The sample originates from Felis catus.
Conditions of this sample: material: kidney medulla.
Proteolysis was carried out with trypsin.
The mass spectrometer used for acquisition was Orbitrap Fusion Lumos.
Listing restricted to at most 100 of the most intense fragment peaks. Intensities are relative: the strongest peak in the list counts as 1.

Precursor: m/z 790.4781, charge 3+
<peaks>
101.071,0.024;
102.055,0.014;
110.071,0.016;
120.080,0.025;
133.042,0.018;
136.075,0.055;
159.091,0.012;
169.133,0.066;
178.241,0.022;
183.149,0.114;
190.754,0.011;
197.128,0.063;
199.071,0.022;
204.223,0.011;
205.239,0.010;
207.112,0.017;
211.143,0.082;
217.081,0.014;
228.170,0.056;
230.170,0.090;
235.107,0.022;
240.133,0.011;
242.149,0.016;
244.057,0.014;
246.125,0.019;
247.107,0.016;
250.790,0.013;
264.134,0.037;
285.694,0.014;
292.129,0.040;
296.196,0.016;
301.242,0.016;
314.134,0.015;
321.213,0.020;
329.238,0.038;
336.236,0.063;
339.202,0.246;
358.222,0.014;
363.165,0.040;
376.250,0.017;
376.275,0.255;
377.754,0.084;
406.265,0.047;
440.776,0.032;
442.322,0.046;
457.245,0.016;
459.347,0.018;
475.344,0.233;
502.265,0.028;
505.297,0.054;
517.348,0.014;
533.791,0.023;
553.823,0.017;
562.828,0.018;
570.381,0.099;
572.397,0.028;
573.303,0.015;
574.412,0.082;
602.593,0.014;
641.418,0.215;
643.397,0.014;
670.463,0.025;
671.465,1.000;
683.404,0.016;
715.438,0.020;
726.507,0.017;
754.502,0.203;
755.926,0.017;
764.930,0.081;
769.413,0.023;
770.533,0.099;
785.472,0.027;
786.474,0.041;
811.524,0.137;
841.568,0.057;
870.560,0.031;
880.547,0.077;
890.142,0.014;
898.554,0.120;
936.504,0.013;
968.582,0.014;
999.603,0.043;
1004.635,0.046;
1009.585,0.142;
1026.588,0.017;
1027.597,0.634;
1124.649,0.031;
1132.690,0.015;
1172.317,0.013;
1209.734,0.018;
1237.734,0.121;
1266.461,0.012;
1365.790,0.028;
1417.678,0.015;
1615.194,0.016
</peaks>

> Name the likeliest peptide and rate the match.
(tmt)-VLQALGSEPIQYAVPVVK(tmt)
Conf.: very high
Alternatives: none

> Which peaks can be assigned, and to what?
101.071 -> imm(Q), 102.055 -> imm(E), 136.075 -> imm(Y), 169.133 -> int. VP-CO, 183.149 -> int. PI-CO, 197.128 -> int. VP, 199.071 -> int. SE-H2O, 207.112 -> int. YA-CO, 211.143 -> int. PI, 217.081 -> int. SE, 230.170 -> intact tag, 235.107 -> int. YA, 242.149 -> int. LQ, 264.134 -> int. QY-CO, 292.129 -> int. QY, 296.196 -> int. VPV, 301.242 -> a1, 314.134 -> int. SEP, 329.238 -> b1, 336.236 -> y4^2+, 339.202 -> int. PIQ, 363.165 -> int. QYA, 376.275 -> y1, 442.322 -> b2, 475.344 -> y2, 502.265 -> int. PIQY, 570.381 -> b3, 573.303 -> int. PIQYA, 574.412 -> y3, 641.418 -> b4, 671.465 -> y4, 726.507 -> a5, 754.502 -> b5, 770.533 -> y5, 811.524 -> b6, 841.568 -> y6, 870.560 -> a7, 880.547 -> b7-H2O, 898.554 -> b7, 999.603 -> a8, 1004.635 -> y7, 1009.585 -> b8-H2O, 1027.597 -> b8, 1124.649 -> b9, 1132.690 -> y8, 1209.734 -> a10, 1237.734 -> b10, 1365.790 -> b11

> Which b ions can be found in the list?
b1, b2, b3, b4, b5, b6, b7, b8, b9, b10 and b11.

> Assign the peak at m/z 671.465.
The peak at m/z 671.465 is the ion y4, which here means the last 4 residues (PVVK), charge 1+.